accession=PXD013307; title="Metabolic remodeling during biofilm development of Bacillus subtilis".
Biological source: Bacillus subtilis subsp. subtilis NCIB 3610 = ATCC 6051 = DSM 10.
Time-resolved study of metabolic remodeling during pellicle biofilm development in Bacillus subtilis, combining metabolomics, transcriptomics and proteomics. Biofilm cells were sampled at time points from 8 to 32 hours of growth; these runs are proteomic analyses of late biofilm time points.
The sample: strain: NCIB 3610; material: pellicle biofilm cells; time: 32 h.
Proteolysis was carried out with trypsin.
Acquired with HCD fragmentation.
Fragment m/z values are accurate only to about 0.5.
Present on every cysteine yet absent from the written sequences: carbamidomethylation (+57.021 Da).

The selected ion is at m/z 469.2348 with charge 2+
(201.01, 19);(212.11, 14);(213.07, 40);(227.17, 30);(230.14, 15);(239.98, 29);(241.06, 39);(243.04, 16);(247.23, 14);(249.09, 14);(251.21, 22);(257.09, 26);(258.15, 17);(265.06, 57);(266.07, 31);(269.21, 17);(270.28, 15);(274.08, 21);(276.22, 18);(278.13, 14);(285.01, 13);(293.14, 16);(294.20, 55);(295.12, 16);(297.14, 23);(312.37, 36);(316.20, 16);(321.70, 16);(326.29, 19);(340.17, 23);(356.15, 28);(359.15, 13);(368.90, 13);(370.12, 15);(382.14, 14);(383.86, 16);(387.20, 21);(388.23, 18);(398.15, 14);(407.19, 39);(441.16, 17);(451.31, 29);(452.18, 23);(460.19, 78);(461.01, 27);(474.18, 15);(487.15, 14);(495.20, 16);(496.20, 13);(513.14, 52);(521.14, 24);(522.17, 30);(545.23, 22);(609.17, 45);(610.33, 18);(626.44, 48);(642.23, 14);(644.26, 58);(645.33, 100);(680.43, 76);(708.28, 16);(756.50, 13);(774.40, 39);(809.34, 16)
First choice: QEASDLFK [secure]
Mods: none
Chemical formula: C41H64N10O15
Theoretical neutral mass: 936.4553 Da
Share of listed intensity explained: 34%
Bonds covered: 6 of 7
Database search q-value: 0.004
Observed mass: 936.455 Da
Peak labels: 460.19 = p-H2O++, 680.43 = y6, 644.26 = b6, 294.20 = y2, 513.14 = b5-H2O, 609.17 = y5, 241.06 = b2-NH3, 407.19 = y3, 522.17 = y4, 239.98 = b2-H2O, 610.33 = y5 iso1, 276.22 = y2-H2O, 809.34 = y7, 230.14 = a2, 398.15 = b4-H2O